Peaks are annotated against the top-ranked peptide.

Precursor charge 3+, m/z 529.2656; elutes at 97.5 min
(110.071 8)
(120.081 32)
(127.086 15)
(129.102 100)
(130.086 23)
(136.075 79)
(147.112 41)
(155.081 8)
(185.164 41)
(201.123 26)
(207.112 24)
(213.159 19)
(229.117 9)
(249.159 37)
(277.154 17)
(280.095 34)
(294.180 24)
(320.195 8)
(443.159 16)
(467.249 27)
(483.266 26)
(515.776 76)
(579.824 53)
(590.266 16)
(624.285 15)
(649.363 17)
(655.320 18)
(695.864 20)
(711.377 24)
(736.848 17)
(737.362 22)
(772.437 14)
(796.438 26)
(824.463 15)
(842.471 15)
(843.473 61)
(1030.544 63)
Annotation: 147.112: y1; 294.180: y2; 649.363: y5; 796.438: y6; 467.249: y7(2+); 1030.544: y8; 515.776: y8(2+); 579.824: y9(2+); 655.320: y10(2+); 736.848: y11(2+); 277.154: b2; 590.266: b9(2+); 129.102: y1-18; 130.086: y1-17; 249.159: a2; 280.095: C(+47.98)K internal; 443.159: YC(+47.98)K internal; 624.285: PHFNQ internal; 110.071: immonium H; 120.081: immonium F; 136.075: immonium Y
Top hit: IYC(+47.98)KPHFNQLFK [good]
PTMs: trioxidation on C3
Monoisotopic mass: 1584.7759 Da
Precursor error: -0.6 ppm
Backbone bonds with an ion: 10 of 11
Source protein: LIM domain and actin-binding protein 1 (LIMA1, Q9UHB6)
Protein positions: 436-447
Taxon: Homo sapiens
Observed mass: 1584.775 Da

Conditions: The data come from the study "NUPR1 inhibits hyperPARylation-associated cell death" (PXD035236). Sampled organism(s): Homo sapiens. Sample details: strain: MiaPaCa-2; material: cell lysate immunoprecipitate; genotype: Flag-NUPR1 overexpression; treatment: control (complete DMEM); time: 24 h; extract: anti-Flag immunoprecipitation. Protein cleavage by trypsin. Tandem mass spectra were obtained on Q Exactive Plus by means of HCD fragmentation.